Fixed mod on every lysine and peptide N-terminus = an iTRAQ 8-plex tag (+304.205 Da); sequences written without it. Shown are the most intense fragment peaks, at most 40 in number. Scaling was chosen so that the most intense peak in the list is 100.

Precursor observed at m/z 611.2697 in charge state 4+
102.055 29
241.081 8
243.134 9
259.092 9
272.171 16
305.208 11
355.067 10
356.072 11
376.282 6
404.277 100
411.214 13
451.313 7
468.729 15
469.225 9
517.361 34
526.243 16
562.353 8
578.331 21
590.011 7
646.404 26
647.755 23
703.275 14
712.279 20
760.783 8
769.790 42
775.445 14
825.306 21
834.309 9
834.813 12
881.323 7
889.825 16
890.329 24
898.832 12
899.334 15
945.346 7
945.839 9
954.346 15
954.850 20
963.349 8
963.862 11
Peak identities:
272.171: y2 +PR
411.214: y6(2+)
468.729: y7(2+) +D
526.243: y8(2+) +D
647.755: y9(2+) +Y(ph)
712.279: y10(2+) +E
769.790: y11(2+) +D
834.309: y12(2+) +E
898.832: y13(2+) +E
963.349: y14(2+) +E
404.277: b1 +V
517.361: b2 +I
646.404: b3 +E
775.445: b4 +E
703.275: y10-H2O(2+)
760.783: y11-H2O(2+)
825.306: y12-H2O(2+)
889.825: y13-H2O(2+)
954.346: y14-H2O(2+)
954.850: y14-NH3(2+)
376.282: a1
241.081: internal-EE-H2O
243.134: internal-IE
259.092: internal-EE
102.055: Imm-E
834.813: y12(2+)+i
890.329: y13-H2O(2+)+i
899.334: y13(2+)+i
Plausible peptides: {"VIEEEDEY(ph)DDEYTRPR": 0.99}
Formula: C94[13C]7H153N25[15N]O42P | Mass error: -3.3 ppm | Share of listed intensity explained: 82% | Backbone bonds with an ion: 11 of 15 | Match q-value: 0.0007 | Source protein: ENTH domain-containing protein (PTTT1_LOCUS24079, A0A8J9S9L4) | Position in protein: 140-155 | Species: Phaeodactylum tricornutum

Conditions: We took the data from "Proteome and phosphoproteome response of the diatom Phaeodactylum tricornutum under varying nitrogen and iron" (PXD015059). Biological source: Phaeodactylum tricornutum. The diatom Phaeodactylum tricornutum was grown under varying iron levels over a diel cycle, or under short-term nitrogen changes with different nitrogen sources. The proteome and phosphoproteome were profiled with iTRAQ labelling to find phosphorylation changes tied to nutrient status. Sample conditions: material: cells. Proteolysis: trypsin. MS used: LTQ Orbitrap Velos.